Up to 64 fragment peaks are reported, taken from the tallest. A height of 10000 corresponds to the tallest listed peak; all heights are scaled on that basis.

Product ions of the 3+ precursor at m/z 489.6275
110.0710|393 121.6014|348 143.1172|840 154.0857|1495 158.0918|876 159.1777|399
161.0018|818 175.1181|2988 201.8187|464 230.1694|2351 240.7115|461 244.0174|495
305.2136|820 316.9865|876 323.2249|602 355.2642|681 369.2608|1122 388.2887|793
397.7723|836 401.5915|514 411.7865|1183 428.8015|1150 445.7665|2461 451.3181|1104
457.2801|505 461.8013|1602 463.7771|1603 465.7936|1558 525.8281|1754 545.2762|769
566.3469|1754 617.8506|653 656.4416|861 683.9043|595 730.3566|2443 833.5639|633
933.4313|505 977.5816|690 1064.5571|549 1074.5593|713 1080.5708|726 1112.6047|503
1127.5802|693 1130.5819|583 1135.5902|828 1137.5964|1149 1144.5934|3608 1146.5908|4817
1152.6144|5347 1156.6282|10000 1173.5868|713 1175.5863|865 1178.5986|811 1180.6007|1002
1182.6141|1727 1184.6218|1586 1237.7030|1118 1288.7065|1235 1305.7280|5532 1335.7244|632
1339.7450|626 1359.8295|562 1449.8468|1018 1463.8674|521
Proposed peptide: [TMTpro]-K[TMTpro]GQQQNR, high, 90%
Formula: C49[13C]14H109N17[15N]4O18 | Precursor mass error: -0.3 ppm | Bond coverage: 5 of 6 | Taxon: Mus musculus | Residues whose order the peaks leave open: Q5-N6
Interpreted peaks: y1-NH3 at 158.0918, y1 at 175.1181, cleaved tag at 305.2136, b1 2+ at 369.2608, b2 2+ at 397.7723, b3 2+ at 461.8013, b4 2+ at 525.8281, y4 at 545.2762, y6 at 730.3566

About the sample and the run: Taxon: Mus musculus. The protein sample was treated with trypsin for digestion. Instrument = Orbitrap Fusion Lumos.